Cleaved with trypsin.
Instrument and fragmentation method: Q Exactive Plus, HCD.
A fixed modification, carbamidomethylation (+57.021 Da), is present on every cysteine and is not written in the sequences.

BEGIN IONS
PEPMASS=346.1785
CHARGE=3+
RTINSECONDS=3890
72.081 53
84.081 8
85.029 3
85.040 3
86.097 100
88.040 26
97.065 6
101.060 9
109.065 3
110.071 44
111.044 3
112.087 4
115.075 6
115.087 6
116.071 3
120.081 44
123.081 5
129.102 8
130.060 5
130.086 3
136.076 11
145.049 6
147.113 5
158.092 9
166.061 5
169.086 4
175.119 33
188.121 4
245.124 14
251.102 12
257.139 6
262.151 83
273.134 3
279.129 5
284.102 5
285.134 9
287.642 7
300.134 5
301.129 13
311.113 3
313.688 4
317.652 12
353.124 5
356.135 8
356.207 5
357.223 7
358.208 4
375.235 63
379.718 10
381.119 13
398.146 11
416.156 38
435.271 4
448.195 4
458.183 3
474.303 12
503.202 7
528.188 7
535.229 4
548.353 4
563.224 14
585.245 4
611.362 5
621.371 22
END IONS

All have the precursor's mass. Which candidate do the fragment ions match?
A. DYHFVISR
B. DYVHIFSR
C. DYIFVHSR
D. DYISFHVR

A, DYHFVISR.

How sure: 0.99
Peak identities: V immonium at 72.08, L/I immonium at 86.10, a1 at 88.04, H immonium at 110.07, R-NH3 immonium at 112.09, F immonium at 120.08, Y immonium at 136.08, y1-NH3 at 158.09, y1 at 175.12, y3 2+ at 188.12, y2-NH3 at 245.12, a2 at 251.10, int. HF-CO at 257.14, y2 at 262.15, int. YH-CO at 273.13, int. HF at 285.13, int. YH at 301.13, y3-H2O at 357.22, y3-NH3 at 358.21, y3 at 375.24, y6 2+ at 379.72, b3-H2O at 398.15, b3 at 416.16, int. YHF at 448.20, y4 at 474.30, a4 at 535.23, b4 at 563.22, y5 at 621.37